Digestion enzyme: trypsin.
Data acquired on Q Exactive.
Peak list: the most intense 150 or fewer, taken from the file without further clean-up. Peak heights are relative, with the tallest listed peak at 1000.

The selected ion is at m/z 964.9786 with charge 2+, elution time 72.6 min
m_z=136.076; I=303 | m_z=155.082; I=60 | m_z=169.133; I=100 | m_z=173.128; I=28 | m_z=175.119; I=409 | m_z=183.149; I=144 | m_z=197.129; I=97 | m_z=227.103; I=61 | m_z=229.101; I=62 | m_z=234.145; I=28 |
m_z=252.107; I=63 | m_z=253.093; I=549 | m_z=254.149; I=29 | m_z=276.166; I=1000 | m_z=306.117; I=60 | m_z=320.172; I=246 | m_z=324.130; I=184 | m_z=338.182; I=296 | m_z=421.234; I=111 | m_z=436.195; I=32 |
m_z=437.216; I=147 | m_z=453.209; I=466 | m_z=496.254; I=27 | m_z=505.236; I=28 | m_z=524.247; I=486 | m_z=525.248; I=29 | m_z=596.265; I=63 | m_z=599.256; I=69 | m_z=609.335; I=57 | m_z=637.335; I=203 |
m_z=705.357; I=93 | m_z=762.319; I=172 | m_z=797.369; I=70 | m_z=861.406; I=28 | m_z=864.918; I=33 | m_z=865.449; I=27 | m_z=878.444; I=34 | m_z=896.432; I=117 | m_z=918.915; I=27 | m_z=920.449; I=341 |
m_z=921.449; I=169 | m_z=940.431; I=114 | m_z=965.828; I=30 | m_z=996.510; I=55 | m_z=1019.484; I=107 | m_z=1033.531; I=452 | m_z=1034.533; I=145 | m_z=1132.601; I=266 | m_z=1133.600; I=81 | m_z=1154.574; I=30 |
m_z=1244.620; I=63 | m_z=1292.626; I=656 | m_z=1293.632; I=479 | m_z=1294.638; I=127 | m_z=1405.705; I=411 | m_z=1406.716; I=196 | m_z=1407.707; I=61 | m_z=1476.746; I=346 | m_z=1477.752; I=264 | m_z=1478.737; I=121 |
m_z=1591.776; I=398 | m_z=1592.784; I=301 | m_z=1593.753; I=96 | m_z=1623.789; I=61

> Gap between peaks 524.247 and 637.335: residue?
For a gap of 113.088, the match is leucine or isoleucine (L/I), with residue mass 113.084.

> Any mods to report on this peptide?
Yes, the following: carbamidomethylation on C7.

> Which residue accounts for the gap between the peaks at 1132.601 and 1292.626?
The spacing comes out at 160.025. That corresponds to cysteine (C) with carbamidomethylation, residue mass 160.031.

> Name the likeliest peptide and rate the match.
#1 SLHDALC[+57.0215]VLSQTVNDTR (secure, 99%)

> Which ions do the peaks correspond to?
276.166,y2
1292.626,y11
253.093,HD internal
524.247,b5
1293.632,y11 M+1
453.209,b4
1033.531,y9
1405.705,y12
175.119,y1
1591.776,y14
1476.746,y13
920.449,y8
1592.784,y14 M+1
338.182,b3
1132.601,y10
1477.752,y13 M+1
320.172,b3-H2O
637.335,b6
1406.716,y12 M+1
324.130,HDA internal
921.449,y8 M+1
437.216,LHDA internal
1034.533,y9 M+1
1294.638,y11 M+2
896.432,b8
705.357,y6
1133.600,y10 M+1
797.369,b7
1407.707,y12 M+2
609.335,a6
864.918,y15^2+
525.248,b5 M+1
173.128,a2
505.236,y4
496.254,b9-H2O^2+

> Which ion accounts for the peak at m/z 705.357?
m/z 705.357 corresponds to y6, i.e. the last 6 residues (TVNDTR), charge 1+.